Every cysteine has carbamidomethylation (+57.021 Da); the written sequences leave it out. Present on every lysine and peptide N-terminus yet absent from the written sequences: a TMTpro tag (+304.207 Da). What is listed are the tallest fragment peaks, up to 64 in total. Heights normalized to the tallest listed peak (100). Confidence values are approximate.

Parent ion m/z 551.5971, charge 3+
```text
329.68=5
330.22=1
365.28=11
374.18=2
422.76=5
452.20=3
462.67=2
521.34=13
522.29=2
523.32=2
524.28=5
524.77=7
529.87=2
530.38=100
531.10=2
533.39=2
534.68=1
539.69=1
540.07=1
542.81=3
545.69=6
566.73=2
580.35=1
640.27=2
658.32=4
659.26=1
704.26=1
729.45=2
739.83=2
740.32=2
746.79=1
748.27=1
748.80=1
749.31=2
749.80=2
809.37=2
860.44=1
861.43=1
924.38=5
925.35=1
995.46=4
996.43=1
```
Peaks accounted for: 329.68 = y5^2, 365.28 = y6^2, 374.18 = y3, 422.76 = y7^2, 452.20 = b1, 521.34 = y4, 522.29 = y4 M+1, 545.69 = precursor-H2O^3, 566.73 = b8^2, 658.32 = y5, 659.26 = y5 M+1, 924.38 = b6, 925.35 = b6 M+1, 995.46 = b7, 996.43 = b7 M+1
Ranking:
1. M(+15.99)AGNDDAHFQAR (secure)
Mods: oxidation on M1 | Precursor error: -0.2 ppm | Backbone bonds with an ion: 6 of 11 | Stretches of unproven order: A2-D5, Q10-R12

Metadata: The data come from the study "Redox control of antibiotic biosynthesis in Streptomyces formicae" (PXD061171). Material from Streptomyces formicae was analysed. Experimental condition: material: whole-cell biomass; medium: SFM agar; time: 5 days growth. Enzymatic digestion was performed using trypsin. These are CID spectra acquired on Orbitrap Eclipse. Fragment tolerance: 0.5 m/z.